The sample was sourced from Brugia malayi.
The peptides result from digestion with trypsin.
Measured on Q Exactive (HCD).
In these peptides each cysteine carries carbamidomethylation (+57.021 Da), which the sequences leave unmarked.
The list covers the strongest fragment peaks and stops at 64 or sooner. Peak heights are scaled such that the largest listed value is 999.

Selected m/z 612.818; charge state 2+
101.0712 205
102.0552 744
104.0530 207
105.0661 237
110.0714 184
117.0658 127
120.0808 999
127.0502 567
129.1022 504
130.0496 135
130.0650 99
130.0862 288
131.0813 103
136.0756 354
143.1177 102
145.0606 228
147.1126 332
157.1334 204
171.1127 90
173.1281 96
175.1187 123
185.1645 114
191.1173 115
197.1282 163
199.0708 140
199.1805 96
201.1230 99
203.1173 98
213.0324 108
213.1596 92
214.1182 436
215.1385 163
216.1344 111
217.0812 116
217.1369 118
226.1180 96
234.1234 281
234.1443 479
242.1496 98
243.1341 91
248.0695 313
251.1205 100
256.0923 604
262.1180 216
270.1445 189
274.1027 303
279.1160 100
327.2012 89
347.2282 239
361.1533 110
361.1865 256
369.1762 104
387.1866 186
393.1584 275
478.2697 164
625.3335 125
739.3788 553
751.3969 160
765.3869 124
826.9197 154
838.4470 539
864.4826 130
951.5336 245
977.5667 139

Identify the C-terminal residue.
The residue is lysine (K).

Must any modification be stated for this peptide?
Modifications to report: none.

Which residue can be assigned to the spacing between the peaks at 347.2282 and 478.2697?
Subtraction gives 131.0415, which matches the residue mass of methionine (M) (131.0405).

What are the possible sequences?
  GSELVNFMISK: firm, 99%

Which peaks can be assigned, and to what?
120.0808 -> Imm-F, 102.0552 -> Imm-E, 256.0923 -> b3-H2O+, 127.0502 -> b2-H2O+, 739.3788 -> y6+, 838.4470 -> y7+, 129.1022 -> y1-H2O+, 234.1443 -> y2+, 214.1182 -> internal VN, 147.1126 -> y1+, 274.1027 -> b3+, 130.0862 -> y1-NH3+, 234.1234 -> internal NF-CO, 393.1584 -> internal NFM, 361.1865 -> y6-H2O++, 951.5336 -> y8+, 347.2282 -> y3+, 145.0606 -> b2+, 262.1180 -> internal NF, 104.0530 -> Imm-M, 387.1866 -> b4+, 478.2697 -> y4+, 215.1385 -> internal EL-CO, 199.0708 -> internal SE-H2O, 117.0658 -> a2+, 625.3335 -> y5+, 217.0812 -> internal SE, 185.1645 -> internal LV-CO, 216.1344 -> y2-H2O+, 369.1762 -> b4-H2O+, 251.1205 -> internal FM-CO, 279.1160 -> internal FM, 201.1230 -> internal IS, 173.1281 -> internal IS-CO, 213.1596 -> internal LV, 243.1341 -> internal EL, 327.2012 -> internal LVN

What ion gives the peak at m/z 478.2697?
The ion y4+ accounts for m/z 478.2697: the last 4 residues (MISK), charge 1+.

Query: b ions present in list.
b2, b3 and b4.

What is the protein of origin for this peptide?
Api5-prov protein, putative (Bm10134, A0A0H5S7N7), residues 258 to 268.

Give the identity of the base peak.
The ion Imm-F accounts for m/z 120.0808: the immonium ion of phenylalanine.